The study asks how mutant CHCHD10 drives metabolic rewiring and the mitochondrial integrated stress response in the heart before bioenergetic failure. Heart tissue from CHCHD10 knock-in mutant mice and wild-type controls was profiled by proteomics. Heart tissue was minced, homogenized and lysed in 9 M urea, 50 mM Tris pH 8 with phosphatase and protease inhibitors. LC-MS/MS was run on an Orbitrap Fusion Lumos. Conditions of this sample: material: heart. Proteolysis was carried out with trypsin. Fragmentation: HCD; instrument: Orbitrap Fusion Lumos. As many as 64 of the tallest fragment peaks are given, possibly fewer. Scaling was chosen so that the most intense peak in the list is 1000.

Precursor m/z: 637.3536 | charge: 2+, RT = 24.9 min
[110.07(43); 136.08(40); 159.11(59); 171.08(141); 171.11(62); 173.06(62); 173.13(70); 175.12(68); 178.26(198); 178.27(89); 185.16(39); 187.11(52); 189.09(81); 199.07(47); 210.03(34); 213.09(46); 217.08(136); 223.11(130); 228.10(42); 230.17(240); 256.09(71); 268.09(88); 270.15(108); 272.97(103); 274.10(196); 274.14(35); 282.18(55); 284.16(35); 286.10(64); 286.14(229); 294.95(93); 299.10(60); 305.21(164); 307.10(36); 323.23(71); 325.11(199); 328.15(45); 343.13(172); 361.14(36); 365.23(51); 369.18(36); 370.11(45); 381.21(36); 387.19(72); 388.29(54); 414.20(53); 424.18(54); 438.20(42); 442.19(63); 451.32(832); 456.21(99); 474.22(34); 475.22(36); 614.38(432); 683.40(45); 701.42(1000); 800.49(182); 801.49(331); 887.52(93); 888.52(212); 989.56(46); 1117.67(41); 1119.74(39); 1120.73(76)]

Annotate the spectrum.
y1 at 451.32, y2 at 614.38, y3 at 701.42, y4 at 800.49, y5 at 887.52, b2 at 171.11, b3 at 286.14, b4 at 387.19, b5 at 474.22, y3-H2O at 683.40, b4-H2O at 369.18, b5-H2O at 456.21, internal SV-CO at 159.11, internal TS-H2O at 171.08, internal GD at 173.06, internal SV at 187.11, internal TS at 189.09, internal DT-H2O at 199.07, internal DT at 217.08, internal GDT-H2O at 256.09, internal GDT at 274.10, internal SVS at 274.14, internal GDTS at 361.14, imm Y at 136.08, intact tag at 305.21

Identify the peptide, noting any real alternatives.
  IGDTSVSYK(+304.21) - 99%

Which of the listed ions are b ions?
b2, b3, b4 and b5.

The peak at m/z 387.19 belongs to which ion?
At m/z 387.19: b4, corresponding to the first 4 residues (IGDT), charge 1+.

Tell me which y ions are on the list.
y1, y2, y3, y4 and y5.

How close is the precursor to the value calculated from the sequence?
Calc. m/z 637.3516, error +3.2 ppm.